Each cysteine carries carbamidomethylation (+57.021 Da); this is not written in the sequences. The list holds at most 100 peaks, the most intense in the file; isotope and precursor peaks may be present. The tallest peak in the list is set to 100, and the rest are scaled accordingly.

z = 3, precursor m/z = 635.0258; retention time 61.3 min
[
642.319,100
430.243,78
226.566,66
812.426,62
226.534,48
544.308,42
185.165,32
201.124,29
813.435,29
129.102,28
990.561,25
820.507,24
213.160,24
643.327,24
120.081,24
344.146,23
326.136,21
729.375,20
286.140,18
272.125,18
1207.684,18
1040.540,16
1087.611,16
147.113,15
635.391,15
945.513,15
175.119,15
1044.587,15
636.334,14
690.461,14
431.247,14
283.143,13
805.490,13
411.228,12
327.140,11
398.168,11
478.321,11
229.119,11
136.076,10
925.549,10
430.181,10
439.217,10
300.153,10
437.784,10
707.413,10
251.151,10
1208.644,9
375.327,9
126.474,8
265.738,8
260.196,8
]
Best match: IVVGDVIYVEANTGAVKR 90%
Modifications: none | Mass error: -1.0 ppm | Stretches of unproven order: I1-V2, V3-Y8, A11-K17
Explained peaks: 175.119 is y1+; 945.513 is y9+; 1044.587 is y10+; 213.160 is b2+; 1087.611 is b10+; 185.165 is a2+; 136.076 is imm Y
Probable co-eluting peptide: EVDIGIPDPTGR (2+), giving 229.119 is b2+; 344.146 is b3+; 430.243 is y4+; 642.319 is y6+; 812.426 is y8+; 1040.540 is y10+

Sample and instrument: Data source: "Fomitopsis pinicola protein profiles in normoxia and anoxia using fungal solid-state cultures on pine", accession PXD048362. Organism(s): Fomitopsis pinicola. Cleaved with trypsin. Recorded on Orbitrap Exploris 480.